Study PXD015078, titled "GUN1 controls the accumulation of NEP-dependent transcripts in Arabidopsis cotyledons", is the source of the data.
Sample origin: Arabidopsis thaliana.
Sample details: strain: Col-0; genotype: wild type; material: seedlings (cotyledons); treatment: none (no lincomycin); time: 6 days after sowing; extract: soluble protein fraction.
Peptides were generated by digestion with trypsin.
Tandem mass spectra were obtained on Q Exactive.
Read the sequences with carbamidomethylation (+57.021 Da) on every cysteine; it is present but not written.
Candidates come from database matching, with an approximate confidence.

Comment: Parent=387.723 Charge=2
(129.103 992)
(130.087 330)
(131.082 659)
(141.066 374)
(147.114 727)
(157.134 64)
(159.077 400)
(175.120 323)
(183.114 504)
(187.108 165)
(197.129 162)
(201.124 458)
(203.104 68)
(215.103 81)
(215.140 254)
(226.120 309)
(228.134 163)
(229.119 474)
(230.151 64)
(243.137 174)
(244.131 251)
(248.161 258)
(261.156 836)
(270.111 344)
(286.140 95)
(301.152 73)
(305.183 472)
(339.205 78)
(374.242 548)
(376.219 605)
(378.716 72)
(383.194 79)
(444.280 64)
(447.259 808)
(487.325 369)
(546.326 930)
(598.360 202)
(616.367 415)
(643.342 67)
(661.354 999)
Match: LDVAAGTK (very high)
Modified residues: none; Theoretical neutral mass: 773.4283 Da; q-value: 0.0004; Neutral mass: 773.431 Da; Order taken from the database: none
Labelled peaks: y7 661.354, y1-H2O 129.103, y6 546.326, y5 447.259, y1 147.114, internal-GT-CO 131.082, y4 376.219, b2 229.119, y3 305.183, a2 201.124, internal-GT 159.077, internal-GT-H2O 141.066, y1-NH3 130.087, y2 248.161, internal-DV-CO 187.108, internal-DVA 286.140, internal-DV 215.103, internal-AAGT 301.152, parent-H2O++ 378.716, y7-H2O 643.342, y2-H2O 230.151